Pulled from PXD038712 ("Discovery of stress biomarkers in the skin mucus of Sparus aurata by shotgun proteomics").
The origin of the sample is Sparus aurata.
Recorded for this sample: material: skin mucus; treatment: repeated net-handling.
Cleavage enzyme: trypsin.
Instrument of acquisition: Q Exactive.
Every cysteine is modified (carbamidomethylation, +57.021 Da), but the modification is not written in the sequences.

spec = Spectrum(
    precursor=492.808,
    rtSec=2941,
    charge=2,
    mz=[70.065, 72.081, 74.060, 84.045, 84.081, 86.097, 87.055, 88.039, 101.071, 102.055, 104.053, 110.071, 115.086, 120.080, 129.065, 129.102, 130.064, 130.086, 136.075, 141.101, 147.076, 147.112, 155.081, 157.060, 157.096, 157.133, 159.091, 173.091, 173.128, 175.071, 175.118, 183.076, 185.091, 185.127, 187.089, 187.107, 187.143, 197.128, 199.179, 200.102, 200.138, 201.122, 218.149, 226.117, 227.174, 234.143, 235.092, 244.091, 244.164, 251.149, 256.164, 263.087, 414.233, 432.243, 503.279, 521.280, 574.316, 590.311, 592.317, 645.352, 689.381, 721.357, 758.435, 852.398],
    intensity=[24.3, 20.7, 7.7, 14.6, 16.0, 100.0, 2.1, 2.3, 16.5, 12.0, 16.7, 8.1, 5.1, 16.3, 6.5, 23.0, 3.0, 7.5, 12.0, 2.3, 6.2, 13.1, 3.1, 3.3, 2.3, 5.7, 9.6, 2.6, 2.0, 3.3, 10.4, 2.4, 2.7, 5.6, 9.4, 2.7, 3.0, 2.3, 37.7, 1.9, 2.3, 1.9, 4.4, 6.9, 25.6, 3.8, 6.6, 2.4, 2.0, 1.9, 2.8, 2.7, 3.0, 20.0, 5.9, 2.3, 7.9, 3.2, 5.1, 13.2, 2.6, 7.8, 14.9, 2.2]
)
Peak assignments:
immonium P 70.065
immonium T 74.060
immonium K-NH3 84.081
immonium L/I 86.097
y1-H2O+ 129.102
y1-NH3+ 130.086
y1+ 147.112
LA-CO internal 157.133
LA internal 185.127
a2+ 199.179
b2+ 227.174
y2+ 234.143
LAA internal 256.164
y4-H2O+ 414.233
y4+ 432.243
y5+ 503.279
y6+ 574.316
y7+ 645.352
y8+ 758.435
Call: ILLAAAPTSK
Assignment confidence: 95%
Could also be: LLLAAAPTSK (5%)
Modified residues: none | Formula: C45H81N11O13 | Intensity explained: 57% | Precursor neutral mass: 983.601 Da